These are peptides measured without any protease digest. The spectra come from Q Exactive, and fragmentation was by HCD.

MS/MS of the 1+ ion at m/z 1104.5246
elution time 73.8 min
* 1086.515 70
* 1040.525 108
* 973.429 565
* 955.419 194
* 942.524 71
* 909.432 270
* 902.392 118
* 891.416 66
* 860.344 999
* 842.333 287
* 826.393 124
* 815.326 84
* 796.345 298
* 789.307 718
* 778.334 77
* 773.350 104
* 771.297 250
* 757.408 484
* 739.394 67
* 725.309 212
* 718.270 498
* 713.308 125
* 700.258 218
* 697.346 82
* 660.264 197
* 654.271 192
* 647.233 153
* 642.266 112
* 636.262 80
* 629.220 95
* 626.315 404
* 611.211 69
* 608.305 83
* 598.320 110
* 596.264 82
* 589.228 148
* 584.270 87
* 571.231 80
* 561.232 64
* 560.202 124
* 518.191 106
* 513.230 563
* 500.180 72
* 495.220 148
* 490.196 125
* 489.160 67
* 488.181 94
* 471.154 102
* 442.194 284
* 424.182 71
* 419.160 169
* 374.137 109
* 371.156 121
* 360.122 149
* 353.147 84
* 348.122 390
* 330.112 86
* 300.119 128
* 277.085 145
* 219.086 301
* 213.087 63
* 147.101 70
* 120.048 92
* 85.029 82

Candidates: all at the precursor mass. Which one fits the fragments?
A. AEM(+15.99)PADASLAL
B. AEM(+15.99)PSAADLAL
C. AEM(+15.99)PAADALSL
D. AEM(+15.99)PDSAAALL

Option D. Compare the matched b and y ions: 5 for A, 5 for B, 3 for C and 8 for D.

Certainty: almost certain, 99%
Peaks accounted for:
213.087	internal PD
277.085	internal EM(+15.99)
300.119	internal PDS
348.122	b3
360.122	internal M(+15.99)PD
371.156	internal PDSA
374.137	internal EM(+15.99)P
442.194	internal PDSAA
513.230	internal PDSAAA
560.202	b5
629.220	b6-H2O
647.233	b6
654.271	b7-CH4SO
700.258	b7-H2O
718.270	b7
725.309	b8-CH4SO
739.394	y8-H2O
757.408	y8
771.297	b8-H2O
789.307	b8
796.345	b9-CH4SO
842.333	b9-H2O
860.344	b9
909.432	b10-CH4SO
955.419	b10-H2O
973.429	b10
1040.525	parent-CH4SO
1086.515	parent-H2O